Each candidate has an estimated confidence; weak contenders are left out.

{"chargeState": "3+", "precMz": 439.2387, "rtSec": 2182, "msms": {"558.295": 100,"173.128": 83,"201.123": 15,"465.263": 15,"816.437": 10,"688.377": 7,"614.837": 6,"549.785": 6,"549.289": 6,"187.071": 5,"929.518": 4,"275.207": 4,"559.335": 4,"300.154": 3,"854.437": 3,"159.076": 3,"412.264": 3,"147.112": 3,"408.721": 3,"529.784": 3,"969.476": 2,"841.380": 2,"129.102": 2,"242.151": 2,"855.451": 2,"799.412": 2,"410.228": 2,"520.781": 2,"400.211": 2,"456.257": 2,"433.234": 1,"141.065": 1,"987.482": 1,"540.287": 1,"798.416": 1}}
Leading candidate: SLGEIQEFHKK - almost certain, 99%
Mods: none | Calculated mass: 1314.6932 Da | Mass error: +0.8 ppm | Share of listed intensity explained: 95% | Observed mass: 1314.694 Da | Order taken from the database: none
Assignments: 129.10 = y1-H2O, 147.11 = y1, 159.08 = int. GE-CO, 173.13 = a2, 187.07 = int. GE, 201.12 = b2, 242.15 = int. IQ, 275.21 = y2, 300.15 = int. LGE, 400.21 = y6-NH3++, 408.72 = y6++, 410.23 = y10+++, 412.26 = y3, 433.23 = precursor-H2O+++, 456.26 = y7-H2O++, 465.26 = y7++, 520.78 = y8-H2O++, 529.78 = y8++, 549.29 = y9-H2O++, 549.79 = y9-NH3++, 558.30 = y9++, 559.34 = y4, 614.84 = y10++, 688.38 = y5, 799.41 = y6-NH3, 816.44 = y6, 929.52 = y7

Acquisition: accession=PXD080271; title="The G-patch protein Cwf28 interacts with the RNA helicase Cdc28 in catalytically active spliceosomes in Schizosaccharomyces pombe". Taxonomy: Schizosaccharomyces pombe. Recorded for this sample: strain: h- cwf28-TAP::KanMX4; genotype: Cwf28 C-terminally TAP-tagged; material: tandem affinity purification eluate from cells; treatment: bait: Cwf28-TAP; medium: YE + 5S, 32 °C; extract: tandem affinity purification, tryptic digest. The digesting enzyme was trypsin. Measured on LTQ Orbitrap Elite (HCD).